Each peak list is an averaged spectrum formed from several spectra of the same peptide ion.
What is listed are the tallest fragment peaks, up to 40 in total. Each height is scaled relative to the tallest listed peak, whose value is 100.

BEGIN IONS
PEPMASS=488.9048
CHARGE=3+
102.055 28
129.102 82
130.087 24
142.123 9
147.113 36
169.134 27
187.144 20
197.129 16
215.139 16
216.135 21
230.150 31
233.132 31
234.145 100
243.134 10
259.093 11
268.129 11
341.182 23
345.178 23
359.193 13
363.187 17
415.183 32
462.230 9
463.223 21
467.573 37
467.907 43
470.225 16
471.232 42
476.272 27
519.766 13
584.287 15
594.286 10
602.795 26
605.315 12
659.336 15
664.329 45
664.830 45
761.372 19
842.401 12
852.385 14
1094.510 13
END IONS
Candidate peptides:
1. M[Oxidation]LERENAELESK: confident
Theoretical neutral mass: 1463.6926 Da; Bonds covered: 7 of 11; Taxon: Homo sapiens; Stretches of unproven order: E3-A7
Annotation: 234.145 [y2]; 129.102 [y1-H2O]; 467.907 [p-CH4SO+++ iso1]; 471.232 [RENA internal]; 467.573 [p-CH4SO+++]; 147.113 [y1]; 233.132 [a2]; 102.055 [immonium E]; 476.272 [y4]; 602.795 [y10++]; 130.087 [y1-NH3]; 345.178 [y3-H2O]; 216.135 [y2-H2O]; 363.187 [y3]; 197.129 [b2-CH4SO]; 659.336 [y11++]; 605.315 [y5]; 594.286 [y10-NH3++]

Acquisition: The sample was prepared from Homo sapiens. The fragments were produced by HCD.